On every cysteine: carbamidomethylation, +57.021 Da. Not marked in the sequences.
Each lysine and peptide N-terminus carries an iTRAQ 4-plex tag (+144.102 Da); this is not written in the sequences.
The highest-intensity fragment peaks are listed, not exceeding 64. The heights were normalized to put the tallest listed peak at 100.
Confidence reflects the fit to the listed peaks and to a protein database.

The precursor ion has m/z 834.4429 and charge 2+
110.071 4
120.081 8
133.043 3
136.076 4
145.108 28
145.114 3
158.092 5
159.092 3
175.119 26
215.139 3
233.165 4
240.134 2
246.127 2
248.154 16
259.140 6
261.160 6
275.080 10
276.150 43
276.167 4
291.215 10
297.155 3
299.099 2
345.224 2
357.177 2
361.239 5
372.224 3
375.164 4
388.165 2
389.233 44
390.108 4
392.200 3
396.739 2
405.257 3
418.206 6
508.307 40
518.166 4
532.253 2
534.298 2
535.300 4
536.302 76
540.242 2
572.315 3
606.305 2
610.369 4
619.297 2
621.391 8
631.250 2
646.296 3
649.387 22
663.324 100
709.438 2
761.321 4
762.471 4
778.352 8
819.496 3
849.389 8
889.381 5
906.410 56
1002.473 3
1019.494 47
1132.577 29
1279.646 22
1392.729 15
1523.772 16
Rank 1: MLFLLGADGGCITR
Probability: 99%
Calculated monoisotopic mass: 1666.8657 Da
Precursor error: +3.3 ppm
Backbone bonds with an ion: 11 of 13
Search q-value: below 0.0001
Source protein: NADH-ubiquinone oxidoreductase 75 kDa subunit, mitochondrial (Ndufs1, Q91VD9)
Organism: Mus musculus
Order taken from the database: G10-I12
Assignments:
175.119,y1+
276.167,y2+
606.305,y5+
663.324,y6+
778.352,y7+
849.389,y8+
906.410,y9+
1019.494,y10+
1132.577,y11+
276.150,b1+
389.233,b2+
536.302,b3+
649.387,b4+
762.471,b5+
819.496,b6+
158.092,y1-NH3+
259.140,y2-NH3+
372.224,y3-NH3+
532.253,y4-NH3+
646.296,y6-NH3+
761.321,y7-NH3+
889.381,y9-NH3+
1002.473,y10-NH3+
248.154,a1+
361.239,a2+
508.307,a3+
621.391,a4+
215.139,internal IT
233.165,internal LF-CO
261.160,internal LF
275.080,internal GGC
357.177,internal LGAD
388.165,internal GGCI
390.108,internal DGGC
120.081,F immonium
133.043,C(cam) immonium
145.108,cleaved tag

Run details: The sample was sourced from Mus musculus. Recorded for this sample: material: sperm; itraq mix: Cmtm4 knockout and wild type. The digesting enzyme was trypsin. The measurements were made on Q Exactive.